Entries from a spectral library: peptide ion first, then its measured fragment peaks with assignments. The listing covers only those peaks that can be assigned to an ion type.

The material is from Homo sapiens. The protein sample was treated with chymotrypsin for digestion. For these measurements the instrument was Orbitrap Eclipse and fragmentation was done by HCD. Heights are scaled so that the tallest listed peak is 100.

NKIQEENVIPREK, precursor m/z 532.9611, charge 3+
- 129.10 32 y1-H2O
- 226.12 10 b2-NH3
- 242.15 4 internal-IQ
- 243.14 8 b2
- 265.16 7 y4++
- 356.23 6 b3
- 511.30 3 y4-H2O
- 512.28 7 y4-NH3
- 527.29 5 precursor-NH3+++
- 529.31 100 y4
- 612.32 5 y10-H2O++
- 613.32 9 b5
- 621.33 4 y10++
- 642.39 28 y5
- 725.35 5 b6-NH3
- 741.46 9 y6
- 742.38 10 b6
- 839.39 4 b7-NH3
- 855.50 11 y7
- 856.42 21 b7
- 938.46 7 b8-NH3
- 955.48 15 b8
- 984.53 4 y8
- 1113.58 4 y9
Assignment confidence: confident, 99%

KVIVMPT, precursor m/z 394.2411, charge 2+
- 199.11 26 y2-H2O
- 200.18 10 a2
- 210.16 5 b2-H2O
- 211.14 6 b2-NH3
- 217.12 100 y2
- 228.17 6 b2
- 312.23 10 internal-VIV
- 313.26 5 a3
- 323.25 9 b3-H2O
- 324.23 5 b3-NH3
- 330.15 5 y3-H2O
- 341.25 12 b3
- 344.20 5 internal-IVM
- 412.33 12 a4
- 440.32 25 b4
- 543.37 9 a5
- 571.36 12 b5
Assignment confidence: fairly confident, 95%

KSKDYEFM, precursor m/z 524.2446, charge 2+
- 120.08 100 imm F
- 136.08 41 imm Y
- 150.06 95 y1
- 216.13 10 b2
- 251.10 9 internal-DY-CO
- 265.12 5 internal-YE-CO
- 279.10 8 internal-DY
- 293.11 9 internal-YE
- 297.13 71 y2
- 313.15 5 internal-SKD-H2O
- 331.16 9 internal-SKD
- 344.23 11 b3
- 376.18 8 b6++
- 408.14 13 internal-DYE
- 441.25 9 b4-H2O
- 449.72 15 b7++
- 459.26 10 b4
- 494.23 9 internal-SKDY
- 515.73 7 precursor-NH3++
- 536.24 9 internal-KDYE
- 594.32 6 a5
- 604.31 6 b5-H2O
- 622.32 15 b5
- 723.37 9 a6
- 733.35 21 b6-H2O
- 734.34 21 b6-NH3
- 751.36 76 b6
- 832.35 6 y6
- 870.43 10 a7
- 880.42 10 b7-H2O
- 881.41 8 b7-NH3
- 898.43 43 b7
- 919.39 22 y7
Assignment confidence: confident, 99%

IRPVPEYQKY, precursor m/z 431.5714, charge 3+
- 136.08 40 imm Y
- 182.08 7 y1
- 253.17 37 b2-NH3
- 270.19 21 b2
- 282.19 7 b5++
- 293.15 3 y2-NH3
- 310.18 26 y2
- 367.25 8 b3
- 390.17 5 internal-PEY
- 414.20 5 y6++
- 420.22 10 y3-H2O
- 421.21 10 y3-NH3
- 438.32 66 a4
- 466.31 100 b4
- 518.23 4 internal-PEYQ
- 556.32 6 b9++
- 601.30 10 y4
- 664.41 9 a6
- 692.41 15 b6
- 712.33 5 y5-H2O
- 730.34 5 y5
Assignment confidence: confident, 99%